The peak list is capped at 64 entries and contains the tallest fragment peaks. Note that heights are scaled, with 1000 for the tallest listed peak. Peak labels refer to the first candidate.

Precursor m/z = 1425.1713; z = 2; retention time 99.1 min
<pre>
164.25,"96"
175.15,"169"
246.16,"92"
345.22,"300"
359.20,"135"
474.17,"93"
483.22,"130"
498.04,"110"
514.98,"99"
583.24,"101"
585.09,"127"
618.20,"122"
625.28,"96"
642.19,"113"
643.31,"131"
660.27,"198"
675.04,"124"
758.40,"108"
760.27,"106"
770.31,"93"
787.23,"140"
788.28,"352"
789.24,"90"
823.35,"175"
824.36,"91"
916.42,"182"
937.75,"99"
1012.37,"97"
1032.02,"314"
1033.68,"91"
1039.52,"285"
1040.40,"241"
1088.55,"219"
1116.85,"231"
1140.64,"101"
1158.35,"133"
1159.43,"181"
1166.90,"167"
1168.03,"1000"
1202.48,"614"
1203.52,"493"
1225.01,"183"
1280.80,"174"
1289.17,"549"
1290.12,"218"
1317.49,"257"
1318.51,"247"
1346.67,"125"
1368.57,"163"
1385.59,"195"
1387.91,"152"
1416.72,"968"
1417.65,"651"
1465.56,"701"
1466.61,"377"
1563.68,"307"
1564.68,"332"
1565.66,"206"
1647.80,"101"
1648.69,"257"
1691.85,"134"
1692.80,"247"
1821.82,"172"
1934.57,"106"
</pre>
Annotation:
y1: 175.15
y2: 246.16
y3: 345.22
y4: 474.17
b6: 618.20
y5-18: 642.19
y5-17: 643.31
y5: 660.27
a8: 760.27
b8-18: 770.31
b8: 788.28
b8 M+1: 789.24
y6: 823.35
y6 M+1: 824.36
b9: 916.42
b10-17: 1012.37
y8: 1039.52
b11: 1158.35
y9: 1202.48
y9 M+1: 1203.52
y20^2+: 1225.01
y10: 1317.49
y10 M+1: 1318.51
b13-17: 1368.57
b13: 1385.59
y12: 1563.68
y12 M+1: 1564.68
b15: 1647.80
y13: 1691.85
Potential peptides: {"GTDQDTGIQLEKVFDYSEYWEVAR": "99%"}
Mods: none
Formula: C127H185N31O44
Calculated mass: 2848.3192 Da
Intensity explained: 40%
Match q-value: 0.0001
Observed mass: 2848.328 Da
Order not fixed by the main ion series: G1-Q4, D5-T6, G7-I8, L10-E11, S17-E18

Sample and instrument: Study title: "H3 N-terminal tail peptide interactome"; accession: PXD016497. The sample under study is from Xenopus laevis. Sample conditions: material: egg extract; extract: biotinylated H3.3 N-terminal tail peptide pull-down, streptavidin beads. The sample was digested using trypsin. Fragmentation by HCD; spectra measured on Orbitrap Fusion. Low-resolution MS/MS; allow 0.5 m/z on fragment masses.